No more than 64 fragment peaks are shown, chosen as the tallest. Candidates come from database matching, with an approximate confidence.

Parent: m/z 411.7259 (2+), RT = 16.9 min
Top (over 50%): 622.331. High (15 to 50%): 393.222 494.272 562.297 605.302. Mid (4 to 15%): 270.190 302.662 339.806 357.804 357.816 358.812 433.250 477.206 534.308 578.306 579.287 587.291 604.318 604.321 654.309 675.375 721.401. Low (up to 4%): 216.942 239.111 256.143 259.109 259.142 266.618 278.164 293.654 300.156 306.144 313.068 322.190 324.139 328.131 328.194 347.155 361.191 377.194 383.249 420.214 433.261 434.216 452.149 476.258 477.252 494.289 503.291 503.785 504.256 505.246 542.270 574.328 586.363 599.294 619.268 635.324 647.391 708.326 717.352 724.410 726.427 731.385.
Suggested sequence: TVQTAFR
Estimated confidence: 0.99
Precursor mass error: -2.8 ppm
Bond coverage: 5 of 6
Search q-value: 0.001
Protein: Outer membrane efflux protein (CCNA_00849, A0A0H3C7Y7)
Location: 375-381
Species: Caulobacter vibrioides
Residues whose order the peaks leave open: F6-R7
Ions assigned:
* 302.662 = y5-H2O(2+)
* 322.190 = y2
* 393.222 = y3
* 476.258 = y4-H2O
* 477.252 = y4-NH3
* 494.272 = y4
* 604.321 = y5-H2O
* 605.302 = y5-NH3
* 622.331 = y5
* 721.401 = y6

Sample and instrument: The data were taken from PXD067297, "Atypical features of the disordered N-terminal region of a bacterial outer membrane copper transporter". This sample is of Caulobacter vibrioides NA1000 origin. Sample conditions: strain: NA1000; medium: PYE. Protease: trypsin. Tandem mass spectra were obtained on timsTOF Pro.